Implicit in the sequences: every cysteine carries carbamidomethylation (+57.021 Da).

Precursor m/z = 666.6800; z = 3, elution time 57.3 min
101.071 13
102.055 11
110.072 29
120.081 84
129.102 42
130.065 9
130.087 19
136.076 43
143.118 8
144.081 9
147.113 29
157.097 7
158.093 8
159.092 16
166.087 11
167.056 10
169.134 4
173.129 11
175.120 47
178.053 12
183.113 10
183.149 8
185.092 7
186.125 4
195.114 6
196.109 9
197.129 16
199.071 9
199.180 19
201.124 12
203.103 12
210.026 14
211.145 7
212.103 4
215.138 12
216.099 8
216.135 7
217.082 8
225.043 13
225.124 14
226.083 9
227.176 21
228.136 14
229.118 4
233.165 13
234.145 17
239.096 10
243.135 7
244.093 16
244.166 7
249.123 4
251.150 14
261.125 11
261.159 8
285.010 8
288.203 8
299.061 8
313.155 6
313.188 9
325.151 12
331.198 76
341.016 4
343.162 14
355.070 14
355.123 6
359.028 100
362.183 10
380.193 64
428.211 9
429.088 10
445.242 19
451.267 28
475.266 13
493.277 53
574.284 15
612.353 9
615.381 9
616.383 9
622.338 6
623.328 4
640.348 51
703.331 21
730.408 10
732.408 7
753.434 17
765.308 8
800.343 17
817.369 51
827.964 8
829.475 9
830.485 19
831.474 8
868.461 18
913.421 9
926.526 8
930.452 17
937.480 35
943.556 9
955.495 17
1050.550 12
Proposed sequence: [Acetyl]-SIHLFIDSLLNEENPSK (high, 99%)
PTMs: acetylation on the N-terminus | Formula: C89H140N22O30 | Explained intensity: 61% | Protein match: Lipoprotein lipase (LPL, P06858) | Organism: Homo sapiens | Neutral mass: 1997.018 Da
Peaks accounted for:
102.055: a1
110.072: immonium H
120.081: immonium F
129.102: y1-18
130.087: y1-17
147.113: y1
157.097: y3-18(2+)
173.129: internal SL-28
183.113: internal SL-18
185.092: internal PS
199.180: internal LL-28
201.124: internal SL
212.103: internal NP
215.138: a2
216.099: internal NE-28
216.135: y2-18
225.124: b2-18
226.083: internal NE-18
227.176: internal LL
228.136: internal LN
229.118: internal ID
233.165: internal LF-28
234.145: y2
243.135: b2
244.093: internal NE
251.150: internal IH
261.159: internal LF
313.188: y3-18
331.198: y3
343.162: y6-18(2+)
362.183: b3-18
380.193: b3
428.211: y4-17
445.242: y4
475.266: b4-18
493.277: b4
574.284: y5
612.353: a5
622.338: b5-18
640.348: b5
703.331: y6
753.434: b6
800.343: y7-17
817.369: y7
868.461: b7
913.421: y8-17
930.452: y8
937.480: b8-18
955.495: b8
1050.550: b9-18

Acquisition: Species of origin: Homo sapiens. Sample details: material: ejaculated spermatozoa. The proteins were cleaved with trypsin. Peptides were fragmented with HCD.